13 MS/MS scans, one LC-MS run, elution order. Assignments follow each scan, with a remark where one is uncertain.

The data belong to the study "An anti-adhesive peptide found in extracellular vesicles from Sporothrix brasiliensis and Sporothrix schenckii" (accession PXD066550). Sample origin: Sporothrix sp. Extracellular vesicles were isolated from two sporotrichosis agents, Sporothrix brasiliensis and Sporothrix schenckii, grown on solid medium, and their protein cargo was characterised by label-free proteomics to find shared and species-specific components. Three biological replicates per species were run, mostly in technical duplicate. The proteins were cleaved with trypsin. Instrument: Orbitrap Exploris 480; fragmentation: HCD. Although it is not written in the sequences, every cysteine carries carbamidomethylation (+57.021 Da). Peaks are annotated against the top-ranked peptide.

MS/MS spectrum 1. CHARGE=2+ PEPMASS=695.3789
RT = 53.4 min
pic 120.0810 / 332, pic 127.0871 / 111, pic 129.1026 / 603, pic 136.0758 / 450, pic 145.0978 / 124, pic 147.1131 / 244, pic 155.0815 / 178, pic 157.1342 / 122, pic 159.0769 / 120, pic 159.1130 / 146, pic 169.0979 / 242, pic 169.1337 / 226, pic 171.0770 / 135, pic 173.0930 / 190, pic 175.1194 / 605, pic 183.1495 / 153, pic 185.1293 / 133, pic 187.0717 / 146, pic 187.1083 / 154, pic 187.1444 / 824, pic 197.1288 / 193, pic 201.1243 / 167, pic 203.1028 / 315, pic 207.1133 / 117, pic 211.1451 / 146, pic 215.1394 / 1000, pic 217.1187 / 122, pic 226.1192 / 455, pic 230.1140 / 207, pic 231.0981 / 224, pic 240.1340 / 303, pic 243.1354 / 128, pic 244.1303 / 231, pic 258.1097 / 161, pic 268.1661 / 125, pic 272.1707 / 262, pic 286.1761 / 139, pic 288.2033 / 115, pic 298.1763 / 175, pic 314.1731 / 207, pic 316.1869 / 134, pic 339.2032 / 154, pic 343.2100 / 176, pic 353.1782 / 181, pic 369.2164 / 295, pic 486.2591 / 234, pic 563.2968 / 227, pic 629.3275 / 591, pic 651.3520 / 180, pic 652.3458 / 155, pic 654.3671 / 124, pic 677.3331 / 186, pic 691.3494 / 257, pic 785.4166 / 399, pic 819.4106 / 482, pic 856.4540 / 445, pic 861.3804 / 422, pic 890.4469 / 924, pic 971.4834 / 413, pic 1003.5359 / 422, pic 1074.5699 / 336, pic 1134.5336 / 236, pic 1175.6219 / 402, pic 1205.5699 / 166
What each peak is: 136.0758 is imm. Y, 145.0978 is internal-TA-CO, 155.0815 is internal-TA-H2O, 157.1342 is internal-AL-CO, 169.0979 is internal-AP, 173.0930 is internal-TA, 175.1194 is y1, 185.1293 is internal-AL, 187.1444 is a2, 197.1288 is b2-H2O, 215.1394 is b2, 268.1661 is internal-LTA-H2O, 272.1707 is y2, 286.1761 is internal-LTA, 298.1763 is b3-H2O, 316.1869 is b3, 343.2100 is y3, 369.2164 is b4-H2O, 563.2968 is y5, 691.3494 is y6, 819.4106 is y7, 890.4469 is y8, 1003.5359 is y9, 1074.5699 is y10, 1175.6219 is y11
Sequences that fit:
* TLTALAQQGYAPR | 0.99

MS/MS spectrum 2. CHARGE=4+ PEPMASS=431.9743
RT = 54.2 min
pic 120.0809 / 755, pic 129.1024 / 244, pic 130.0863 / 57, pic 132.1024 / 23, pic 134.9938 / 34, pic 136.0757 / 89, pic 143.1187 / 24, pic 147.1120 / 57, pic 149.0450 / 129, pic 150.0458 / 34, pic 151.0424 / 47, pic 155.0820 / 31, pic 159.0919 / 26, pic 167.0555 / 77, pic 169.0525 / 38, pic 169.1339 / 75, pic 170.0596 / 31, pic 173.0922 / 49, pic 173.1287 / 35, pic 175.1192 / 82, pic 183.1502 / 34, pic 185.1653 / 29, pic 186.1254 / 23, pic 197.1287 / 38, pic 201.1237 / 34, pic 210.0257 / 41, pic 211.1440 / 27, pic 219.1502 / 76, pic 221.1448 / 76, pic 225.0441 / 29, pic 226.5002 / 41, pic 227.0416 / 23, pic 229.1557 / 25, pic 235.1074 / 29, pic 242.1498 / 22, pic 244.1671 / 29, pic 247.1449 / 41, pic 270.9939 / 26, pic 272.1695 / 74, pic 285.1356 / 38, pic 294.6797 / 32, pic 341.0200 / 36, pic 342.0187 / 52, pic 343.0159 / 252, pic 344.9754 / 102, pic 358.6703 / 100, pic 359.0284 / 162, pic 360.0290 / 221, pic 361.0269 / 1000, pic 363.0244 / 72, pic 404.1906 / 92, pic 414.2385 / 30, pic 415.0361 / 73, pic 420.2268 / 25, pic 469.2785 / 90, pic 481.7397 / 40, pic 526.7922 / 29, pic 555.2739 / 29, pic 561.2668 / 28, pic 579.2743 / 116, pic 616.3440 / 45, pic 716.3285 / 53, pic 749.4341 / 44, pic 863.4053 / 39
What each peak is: 120.0809 is imm. F, 129.1024 is y1-H2O, 130.0863 is y1-NH3, 147.1120 is y1, 358.6703 is y8²⁺, 469.2785 is b5, 481.7397 is y10²⁺, 555.2739 is y11²⁺, 561.2668 is y7-H2O, 579.2743 is y7, 616.3440 is b6, 716.3285 is y8, 863.4053 is y9
Sequences that fit:
* SGKPVFFVFHGGSGSSK | 0.90

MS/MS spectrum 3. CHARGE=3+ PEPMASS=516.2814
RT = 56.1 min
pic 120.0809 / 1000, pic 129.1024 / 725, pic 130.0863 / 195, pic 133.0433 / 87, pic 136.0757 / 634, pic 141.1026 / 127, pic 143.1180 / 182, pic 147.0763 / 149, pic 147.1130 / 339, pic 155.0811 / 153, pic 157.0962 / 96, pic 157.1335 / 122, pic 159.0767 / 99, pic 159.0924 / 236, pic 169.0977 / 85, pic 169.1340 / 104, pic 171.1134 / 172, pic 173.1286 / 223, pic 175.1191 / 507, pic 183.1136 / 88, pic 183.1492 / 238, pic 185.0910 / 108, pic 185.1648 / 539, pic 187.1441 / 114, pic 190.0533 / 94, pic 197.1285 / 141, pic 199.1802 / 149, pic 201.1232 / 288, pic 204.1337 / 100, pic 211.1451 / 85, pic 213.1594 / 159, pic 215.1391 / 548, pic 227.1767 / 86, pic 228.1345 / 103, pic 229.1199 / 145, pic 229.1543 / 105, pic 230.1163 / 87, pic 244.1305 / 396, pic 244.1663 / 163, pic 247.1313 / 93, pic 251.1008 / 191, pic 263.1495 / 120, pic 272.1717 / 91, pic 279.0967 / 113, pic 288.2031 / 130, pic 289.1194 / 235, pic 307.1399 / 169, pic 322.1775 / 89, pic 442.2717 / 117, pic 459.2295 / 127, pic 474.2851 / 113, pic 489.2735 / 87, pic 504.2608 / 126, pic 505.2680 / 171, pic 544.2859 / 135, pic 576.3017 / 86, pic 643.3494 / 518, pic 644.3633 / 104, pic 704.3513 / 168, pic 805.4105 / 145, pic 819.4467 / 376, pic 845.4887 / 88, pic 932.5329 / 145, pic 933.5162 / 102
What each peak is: 129.1024 is y1-H2O, 130.0863 is y1-NH3, 147.1130 is y1, 159.0924 is imm. W, 169.0977 is b2-NH3, 204.1337 is y2, 322.1775 is b6²⁺, 489.2735 is y5, 544.2859 is b5, 576.3017 is y6, 643.3494 is b6, 704.3513 is y8, 805.4105 is y9
Sequences that fit:
* KGTWAVVTGASDGLGK | 0.99

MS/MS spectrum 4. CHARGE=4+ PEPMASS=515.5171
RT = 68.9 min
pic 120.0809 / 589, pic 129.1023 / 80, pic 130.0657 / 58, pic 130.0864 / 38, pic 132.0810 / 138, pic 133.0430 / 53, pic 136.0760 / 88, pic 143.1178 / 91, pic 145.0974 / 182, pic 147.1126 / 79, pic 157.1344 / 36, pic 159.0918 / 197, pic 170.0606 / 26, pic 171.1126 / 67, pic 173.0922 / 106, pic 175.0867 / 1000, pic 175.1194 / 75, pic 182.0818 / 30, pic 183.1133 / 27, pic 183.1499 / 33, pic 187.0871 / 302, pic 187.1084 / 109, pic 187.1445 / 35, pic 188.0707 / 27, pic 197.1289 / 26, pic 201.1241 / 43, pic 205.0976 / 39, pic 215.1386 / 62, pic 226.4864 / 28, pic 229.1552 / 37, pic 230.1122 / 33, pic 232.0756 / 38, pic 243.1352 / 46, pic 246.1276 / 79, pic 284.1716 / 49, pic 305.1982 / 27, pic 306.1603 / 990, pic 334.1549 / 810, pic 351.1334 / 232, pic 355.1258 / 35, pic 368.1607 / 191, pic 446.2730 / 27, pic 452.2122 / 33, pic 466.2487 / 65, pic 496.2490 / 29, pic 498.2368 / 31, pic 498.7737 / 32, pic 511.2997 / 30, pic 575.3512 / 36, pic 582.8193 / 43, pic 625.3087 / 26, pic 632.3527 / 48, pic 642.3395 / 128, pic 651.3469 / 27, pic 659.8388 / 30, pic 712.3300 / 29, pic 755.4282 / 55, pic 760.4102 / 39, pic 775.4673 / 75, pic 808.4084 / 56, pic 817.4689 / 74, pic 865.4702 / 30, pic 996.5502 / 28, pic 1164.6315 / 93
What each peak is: 133.0430 is imm. C(cam), 143.1178 is a2, 159.0918 is imm. W, 171.1126 is b2, 175.1194 is y1, 446.2730 is y4, 498.7737 is y8²⁺, 582.8193 is y10²⁺, 632.3527 is y5, 642.3395 is y11-H2O²⁺, 651.3469 is y11²⁺, 760.4102 is y6, 808.4084 is y14²⁺, 996.5502 is y8, 1164.6315 is y10
Sequences that fit:
* VACIGAWHPAHVQWTVAR | 0.90

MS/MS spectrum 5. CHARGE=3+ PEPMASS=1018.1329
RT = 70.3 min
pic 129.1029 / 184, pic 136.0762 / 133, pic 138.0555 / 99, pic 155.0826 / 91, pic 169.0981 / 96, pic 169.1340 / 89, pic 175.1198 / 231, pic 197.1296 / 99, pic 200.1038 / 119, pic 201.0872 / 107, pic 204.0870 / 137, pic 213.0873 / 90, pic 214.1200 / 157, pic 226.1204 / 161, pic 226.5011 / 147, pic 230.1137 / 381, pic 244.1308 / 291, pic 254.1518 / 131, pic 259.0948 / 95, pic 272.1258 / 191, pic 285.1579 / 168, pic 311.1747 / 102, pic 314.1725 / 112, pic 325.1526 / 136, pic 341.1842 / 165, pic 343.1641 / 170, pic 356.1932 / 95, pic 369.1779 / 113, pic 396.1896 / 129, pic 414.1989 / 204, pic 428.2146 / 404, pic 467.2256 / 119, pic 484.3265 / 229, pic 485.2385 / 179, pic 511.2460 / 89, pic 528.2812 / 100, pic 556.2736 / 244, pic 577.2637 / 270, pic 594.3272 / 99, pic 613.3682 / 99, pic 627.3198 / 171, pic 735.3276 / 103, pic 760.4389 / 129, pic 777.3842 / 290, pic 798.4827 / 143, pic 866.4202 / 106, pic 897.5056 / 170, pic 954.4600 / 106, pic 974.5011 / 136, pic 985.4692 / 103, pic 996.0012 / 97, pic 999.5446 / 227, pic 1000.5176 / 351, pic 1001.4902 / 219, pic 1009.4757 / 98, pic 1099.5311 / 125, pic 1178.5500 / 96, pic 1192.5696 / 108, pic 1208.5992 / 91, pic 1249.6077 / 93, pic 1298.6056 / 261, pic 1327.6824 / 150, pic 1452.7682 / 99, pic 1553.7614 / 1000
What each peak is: 175.1198 is y1, 200.1038 is internal-AAG, 201.0872 is b2, 214.1200 is internal-AAA, 244.1308 is a3, 272.1258 is b3, 285.1579 is internal-AAAA, 325.1526 is b4-H2O, 343.1641 is b4, 396.1896 is b5-H2O, 414.1989 is b5, 467.2256 is b6-H2O, 484.3265 is y4, 485.2385 is b6, 528.2812 is a7, 556.2736 is b7, 613.3682 is y5, 627.3198 is b8, 760.4389 is y6, 777.3842 is y13²⁺, 897.5056 is y7, 1327.6824 is y11, 1553.7614 is y13
Sequences that fit:
* EAAAAAAAAGGDDDDQVPESEDVHFEPVIR | 0.90

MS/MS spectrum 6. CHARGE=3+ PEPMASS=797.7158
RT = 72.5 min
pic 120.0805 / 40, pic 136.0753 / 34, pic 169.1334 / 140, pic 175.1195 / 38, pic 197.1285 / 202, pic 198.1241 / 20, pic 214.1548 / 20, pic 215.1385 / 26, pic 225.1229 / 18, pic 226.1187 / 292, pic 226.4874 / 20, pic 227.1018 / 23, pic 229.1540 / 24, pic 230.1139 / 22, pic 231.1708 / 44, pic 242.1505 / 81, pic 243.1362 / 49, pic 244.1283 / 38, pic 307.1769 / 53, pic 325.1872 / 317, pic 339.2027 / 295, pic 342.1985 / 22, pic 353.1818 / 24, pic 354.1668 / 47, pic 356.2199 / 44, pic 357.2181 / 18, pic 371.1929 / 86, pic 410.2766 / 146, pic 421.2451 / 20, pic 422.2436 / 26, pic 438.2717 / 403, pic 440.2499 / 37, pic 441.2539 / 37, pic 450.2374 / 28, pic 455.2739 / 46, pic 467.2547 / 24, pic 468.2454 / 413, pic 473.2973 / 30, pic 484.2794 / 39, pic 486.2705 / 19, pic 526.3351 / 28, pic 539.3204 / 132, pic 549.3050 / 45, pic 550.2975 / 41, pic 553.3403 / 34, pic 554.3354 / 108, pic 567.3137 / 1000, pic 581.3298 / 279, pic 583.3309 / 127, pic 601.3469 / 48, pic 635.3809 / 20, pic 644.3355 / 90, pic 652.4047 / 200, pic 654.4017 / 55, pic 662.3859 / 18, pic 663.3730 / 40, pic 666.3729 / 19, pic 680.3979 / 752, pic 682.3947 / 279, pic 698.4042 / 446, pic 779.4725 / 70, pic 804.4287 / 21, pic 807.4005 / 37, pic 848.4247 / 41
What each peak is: no ion series assigned
Sequences that fit: not identified

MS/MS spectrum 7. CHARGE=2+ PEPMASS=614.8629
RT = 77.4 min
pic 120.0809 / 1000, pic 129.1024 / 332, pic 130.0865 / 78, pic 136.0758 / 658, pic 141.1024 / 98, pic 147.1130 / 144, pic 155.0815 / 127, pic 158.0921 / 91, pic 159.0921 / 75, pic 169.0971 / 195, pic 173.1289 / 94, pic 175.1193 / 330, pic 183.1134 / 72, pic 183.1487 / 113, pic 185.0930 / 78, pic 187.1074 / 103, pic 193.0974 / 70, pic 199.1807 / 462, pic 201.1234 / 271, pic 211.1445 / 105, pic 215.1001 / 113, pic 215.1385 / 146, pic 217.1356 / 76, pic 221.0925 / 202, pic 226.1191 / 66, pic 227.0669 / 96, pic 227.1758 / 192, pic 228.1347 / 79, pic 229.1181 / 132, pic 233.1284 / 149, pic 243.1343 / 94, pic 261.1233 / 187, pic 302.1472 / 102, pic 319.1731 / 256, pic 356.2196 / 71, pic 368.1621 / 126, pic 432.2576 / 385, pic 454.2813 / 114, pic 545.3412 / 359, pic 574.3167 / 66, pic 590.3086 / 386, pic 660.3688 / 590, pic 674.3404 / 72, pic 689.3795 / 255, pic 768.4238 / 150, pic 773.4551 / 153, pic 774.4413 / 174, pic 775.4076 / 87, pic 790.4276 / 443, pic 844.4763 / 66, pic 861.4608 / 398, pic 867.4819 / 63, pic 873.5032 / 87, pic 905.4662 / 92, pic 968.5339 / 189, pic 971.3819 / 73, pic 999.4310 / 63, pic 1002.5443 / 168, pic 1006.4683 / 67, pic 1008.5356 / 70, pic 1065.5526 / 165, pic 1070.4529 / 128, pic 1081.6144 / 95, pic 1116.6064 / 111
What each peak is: 129.1024 is y1-H2O, 130.0865 is y1-NH3, 147.1130 is y1, 199.1807 is a2, 227.1758 is b2, 356.2196 is b3, 574.3167 is y5, 774.4413 is y7, 873.5032 is y8, 1002.5443 is y9
Sequences that fit:
* IIEVSLADLQK | 0.90

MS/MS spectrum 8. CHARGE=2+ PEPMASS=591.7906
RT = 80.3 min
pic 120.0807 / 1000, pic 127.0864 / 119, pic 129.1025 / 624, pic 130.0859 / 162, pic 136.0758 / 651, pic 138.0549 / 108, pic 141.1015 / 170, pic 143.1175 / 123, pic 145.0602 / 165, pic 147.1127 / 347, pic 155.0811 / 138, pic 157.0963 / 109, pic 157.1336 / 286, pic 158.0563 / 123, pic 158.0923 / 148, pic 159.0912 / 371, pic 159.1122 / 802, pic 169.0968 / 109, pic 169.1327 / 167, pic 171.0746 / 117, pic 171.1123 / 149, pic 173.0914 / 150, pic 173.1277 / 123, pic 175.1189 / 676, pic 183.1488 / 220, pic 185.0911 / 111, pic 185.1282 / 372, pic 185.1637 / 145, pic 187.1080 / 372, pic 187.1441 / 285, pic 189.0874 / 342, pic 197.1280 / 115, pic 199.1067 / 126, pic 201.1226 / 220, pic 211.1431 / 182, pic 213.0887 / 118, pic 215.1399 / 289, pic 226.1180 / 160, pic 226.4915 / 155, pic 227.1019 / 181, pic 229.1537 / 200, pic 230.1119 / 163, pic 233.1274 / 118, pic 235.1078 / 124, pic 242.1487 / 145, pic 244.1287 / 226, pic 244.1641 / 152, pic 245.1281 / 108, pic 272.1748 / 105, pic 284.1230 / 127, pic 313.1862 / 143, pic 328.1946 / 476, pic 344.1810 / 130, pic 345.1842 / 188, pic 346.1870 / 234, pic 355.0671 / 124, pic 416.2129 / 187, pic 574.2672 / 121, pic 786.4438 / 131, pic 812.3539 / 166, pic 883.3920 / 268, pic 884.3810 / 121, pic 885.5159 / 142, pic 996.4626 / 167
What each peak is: 120.0807 is imm. F, 129.1025 is y1-H2O, 130.0859 is y1-NH3, 147.1127 is y1, 159.1122 is a2, 169.0968 is b2-H2O, 187.1080 is b2, 812.3539 is y6, 883.3920 is y7, 996.4626 is y8
Sequences that fit:
* SVLAEFEEMK | 0.90

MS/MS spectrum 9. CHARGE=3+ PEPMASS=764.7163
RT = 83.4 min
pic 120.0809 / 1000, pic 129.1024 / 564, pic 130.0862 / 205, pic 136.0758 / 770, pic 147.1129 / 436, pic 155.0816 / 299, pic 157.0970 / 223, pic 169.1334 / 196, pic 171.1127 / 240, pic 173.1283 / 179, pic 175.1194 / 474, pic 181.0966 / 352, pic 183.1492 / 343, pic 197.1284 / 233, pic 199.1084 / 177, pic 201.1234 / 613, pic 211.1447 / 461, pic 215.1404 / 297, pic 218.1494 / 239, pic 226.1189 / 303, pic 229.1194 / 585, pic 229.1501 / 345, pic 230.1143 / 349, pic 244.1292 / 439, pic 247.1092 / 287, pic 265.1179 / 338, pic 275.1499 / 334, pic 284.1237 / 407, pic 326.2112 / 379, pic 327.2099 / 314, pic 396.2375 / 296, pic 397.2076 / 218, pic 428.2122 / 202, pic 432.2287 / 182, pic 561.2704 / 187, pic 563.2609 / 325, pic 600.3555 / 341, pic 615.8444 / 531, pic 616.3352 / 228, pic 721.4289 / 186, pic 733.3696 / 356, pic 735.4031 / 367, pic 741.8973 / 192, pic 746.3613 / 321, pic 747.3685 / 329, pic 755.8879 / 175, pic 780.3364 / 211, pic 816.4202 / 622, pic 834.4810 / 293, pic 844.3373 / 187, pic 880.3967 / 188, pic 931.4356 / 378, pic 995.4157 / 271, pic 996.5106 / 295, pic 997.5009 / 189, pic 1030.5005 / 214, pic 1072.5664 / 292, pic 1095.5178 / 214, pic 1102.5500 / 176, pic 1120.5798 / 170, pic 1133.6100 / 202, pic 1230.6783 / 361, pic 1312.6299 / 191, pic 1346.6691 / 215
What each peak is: 136.0758 is imm. Y, 175.1194 is y1, 183.1492 is a2, 211.1447 is b2, 432.2287 is y3, 563.2609 is y4, 733.3696 is y6, 816.4202 is b8, 880.3967 is y7, 931.4356 is y8-CH4SO, 995.4157 is y8, 996.5106 is b10-H2O, 997.5009 is b10-NH3, 1030.5005 is y9-CH4SO
Sequences that fit:
* IPSAVGYQPTLAVDM(ox)GLMQER | 0.90

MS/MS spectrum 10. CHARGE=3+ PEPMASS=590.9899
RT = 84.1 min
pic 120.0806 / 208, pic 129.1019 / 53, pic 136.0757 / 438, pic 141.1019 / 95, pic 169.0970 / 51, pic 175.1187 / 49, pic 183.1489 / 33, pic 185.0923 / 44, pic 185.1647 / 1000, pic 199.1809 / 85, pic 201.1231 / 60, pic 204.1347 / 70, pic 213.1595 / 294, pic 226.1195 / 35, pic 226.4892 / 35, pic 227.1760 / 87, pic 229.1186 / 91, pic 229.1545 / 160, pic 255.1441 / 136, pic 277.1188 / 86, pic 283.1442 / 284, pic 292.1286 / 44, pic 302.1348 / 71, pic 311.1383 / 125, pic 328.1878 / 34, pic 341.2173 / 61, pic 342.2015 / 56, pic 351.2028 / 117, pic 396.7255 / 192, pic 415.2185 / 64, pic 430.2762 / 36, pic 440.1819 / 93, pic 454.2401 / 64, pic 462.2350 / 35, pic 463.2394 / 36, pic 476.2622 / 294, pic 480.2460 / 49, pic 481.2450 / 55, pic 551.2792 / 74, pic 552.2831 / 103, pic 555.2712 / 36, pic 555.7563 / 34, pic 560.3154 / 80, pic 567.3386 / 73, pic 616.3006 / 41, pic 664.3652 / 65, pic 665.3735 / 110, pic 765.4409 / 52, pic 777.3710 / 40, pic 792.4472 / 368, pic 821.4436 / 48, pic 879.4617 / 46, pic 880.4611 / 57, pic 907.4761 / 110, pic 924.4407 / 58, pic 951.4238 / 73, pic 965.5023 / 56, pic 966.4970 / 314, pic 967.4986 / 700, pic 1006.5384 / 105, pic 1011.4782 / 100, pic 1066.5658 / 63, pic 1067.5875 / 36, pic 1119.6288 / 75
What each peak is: 120.0806 is imm. F, 136.0757 is imm. Y, 175.1187 is y1, 283.1442 is a2, 311.1383 is b2, 328.1878 is internal-LVD, 342.2015 is internal-EVI, 396.7255 is y7²⁺, 430.2762 is y4, 440.1819 is b3, 454.2401 is y8²⁺, 560.3154 is y10²⁺, 567.3386 is y5, 792.4472 is y7, 907.4761 is y8, 1006.5384 is y9, 1119.6288 is y10
Sequences that fit:
* YFEVILVDPQHAAIR | 0.99

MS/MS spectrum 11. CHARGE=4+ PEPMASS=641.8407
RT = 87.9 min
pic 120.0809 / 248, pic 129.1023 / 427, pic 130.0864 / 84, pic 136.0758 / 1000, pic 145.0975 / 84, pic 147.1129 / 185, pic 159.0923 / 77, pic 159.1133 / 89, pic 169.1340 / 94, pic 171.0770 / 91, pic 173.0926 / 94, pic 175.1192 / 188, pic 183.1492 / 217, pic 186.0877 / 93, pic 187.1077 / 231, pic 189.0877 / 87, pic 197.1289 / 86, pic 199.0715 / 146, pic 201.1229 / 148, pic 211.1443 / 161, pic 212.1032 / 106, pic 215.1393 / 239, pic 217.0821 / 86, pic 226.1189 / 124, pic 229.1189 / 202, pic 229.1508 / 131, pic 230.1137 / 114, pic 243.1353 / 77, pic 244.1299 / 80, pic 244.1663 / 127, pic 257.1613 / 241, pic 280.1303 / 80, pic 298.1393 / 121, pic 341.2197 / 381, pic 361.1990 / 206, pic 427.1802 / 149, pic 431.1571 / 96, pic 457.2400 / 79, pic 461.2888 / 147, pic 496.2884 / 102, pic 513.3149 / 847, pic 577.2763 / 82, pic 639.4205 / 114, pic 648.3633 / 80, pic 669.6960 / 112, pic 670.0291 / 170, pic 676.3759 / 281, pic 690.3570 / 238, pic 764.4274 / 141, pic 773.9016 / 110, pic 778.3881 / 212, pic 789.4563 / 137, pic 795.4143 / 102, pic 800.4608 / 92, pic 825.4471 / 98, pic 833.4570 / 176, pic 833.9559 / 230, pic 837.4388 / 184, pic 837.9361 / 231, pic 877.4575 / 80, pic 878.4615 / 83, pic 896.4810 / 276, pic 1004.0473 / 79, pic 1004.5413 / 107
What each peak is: 129.1023 is y1-H2O, 130.0864 is y1-NH3, 136.0758 is imm. Y, 147.1129 is y1, 189.0877 is a2, 199.0715 is b2-H2O, 217.0821 is b2, 244.1663 is y2, 298.1393 is b3-H2O, 341.2197 is y3, 427.1802 is b4-H2O, 461.2888 is internal-PLLH, 639.4205 is y6, 669.6960 is y17³⁺, 670.0291 is y17³⁺+i, 773.9016 is y13²⁺, 1004.0473 is y17²⁺, 1004.5413 is y17²⁺+i
Sequences that fit:
* ESVELPLLHPELYEEM(ox)GIKPPK | 0.90

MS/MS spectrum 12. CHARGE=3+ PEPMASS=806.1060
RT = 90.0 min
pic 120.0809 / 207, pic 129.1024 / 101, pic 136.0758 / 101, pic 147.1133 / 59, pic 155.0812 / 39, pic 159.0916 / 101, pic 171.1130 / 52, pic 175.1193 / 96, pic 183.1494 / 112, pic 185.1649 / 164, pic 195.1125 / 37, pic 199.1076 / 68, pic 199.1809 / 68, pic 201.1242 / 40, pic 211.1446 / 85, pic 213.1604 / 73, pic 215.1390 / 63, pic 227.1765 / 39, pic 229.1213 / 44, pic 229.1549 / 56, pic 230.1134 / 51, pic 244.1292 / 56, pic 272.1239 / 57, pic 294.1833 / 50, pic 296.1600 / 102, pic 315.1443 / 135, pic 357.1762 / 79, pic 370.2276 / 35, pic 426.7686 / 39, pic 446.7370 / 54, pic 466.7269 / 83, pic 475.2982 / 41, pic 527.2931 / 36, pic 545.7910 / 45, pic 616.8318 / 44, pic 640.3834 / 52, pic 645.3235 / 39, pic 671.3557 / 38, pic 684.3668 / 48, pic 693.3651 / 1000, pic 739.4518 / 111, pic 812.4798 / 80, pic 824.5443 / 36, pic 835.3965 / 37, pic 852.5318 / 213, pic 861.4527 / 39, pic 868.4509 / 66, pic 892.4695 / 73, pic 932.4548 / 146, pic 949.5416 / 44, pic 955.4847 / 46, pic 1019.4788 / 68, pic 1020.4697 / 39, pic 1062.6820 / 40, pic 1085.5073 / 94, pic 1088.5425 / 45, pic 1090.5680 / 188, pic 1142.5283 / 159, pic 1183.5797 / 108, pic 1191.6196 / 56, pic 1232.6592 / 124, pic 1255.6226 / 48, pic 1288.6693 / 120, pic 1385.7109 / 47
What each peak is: 120.0809 is b2-NH3²⁺, 129.1024 is y1-H2O, 147.1133 is y1, 201.1242 is y2-NH3, 272.1239 is internal-VGD, 357.1762 is internal-VEQ, 370.2276 is b7²⁺, 426.7686 is b8²⁺, 466.7269 is y9²⁺, 475.2982 is b9²⁺, 527.2931 is b5, 640.3834 is b6, 739.4518 is b7, 835.3965 is y8, 852.5318 is b8, 868.4509 is y9-CH4SO, 932.4548 is y9, 955.4847 is y10-CH4SO, 1019.4788 is y10, 1062.6820 is b10
Sequences that fit:
* RVGDVIVLPITSFSPGVEQM(ox)GAK | 0.90

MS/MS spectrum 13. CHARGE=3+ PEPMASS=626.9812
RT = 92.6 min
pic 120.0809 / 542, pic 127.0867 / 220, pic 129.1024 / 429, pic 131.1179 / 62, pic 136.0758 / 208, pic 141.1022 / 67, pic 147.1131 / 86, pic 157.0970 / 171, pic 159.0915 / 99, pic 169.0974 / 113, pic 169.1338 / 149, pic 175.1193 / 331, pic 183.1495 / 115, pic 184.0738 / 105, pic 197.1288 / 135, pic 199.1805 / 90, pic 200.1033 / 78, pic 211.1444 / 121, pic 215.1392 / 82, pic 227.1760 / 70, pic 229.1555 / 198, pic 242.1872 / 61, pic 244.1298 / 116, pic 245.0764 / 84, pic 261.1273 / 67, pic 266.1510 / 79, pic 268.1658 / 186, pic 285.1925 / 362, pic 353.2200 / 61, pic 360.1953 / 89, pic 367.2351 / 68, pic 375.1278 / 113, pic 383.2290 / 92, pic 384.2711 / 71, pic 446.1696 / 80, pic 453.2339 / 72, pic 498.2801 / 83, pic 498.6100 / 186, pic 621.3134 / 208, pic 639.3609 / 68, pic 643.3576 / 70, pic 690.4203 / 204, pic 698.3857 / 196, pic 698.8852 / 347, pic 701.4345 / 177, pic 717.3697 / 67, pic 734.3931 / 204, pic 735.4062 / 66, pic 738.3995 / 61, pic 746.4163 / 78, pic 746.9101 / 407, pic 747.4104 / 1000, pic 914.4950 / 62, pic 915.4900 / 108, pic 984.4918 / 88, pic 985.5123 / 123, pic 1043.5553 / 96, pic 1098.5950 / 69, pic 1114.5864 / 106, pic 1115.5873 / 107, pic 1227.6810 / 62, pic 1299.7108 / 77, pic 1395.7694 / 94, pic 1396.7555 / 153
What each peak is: 120.0809 is imm. F, 175.1193 is y1, 197.1288 is b2-CH4SO, 261.1273 is b2, 360.1953 is b3, 621.3134 is y5, 717.3697 is y6-NH3, 734.3931 is y6
Sequences that fit:
* M(ox)LVLDEADELLNQGFR | 0.90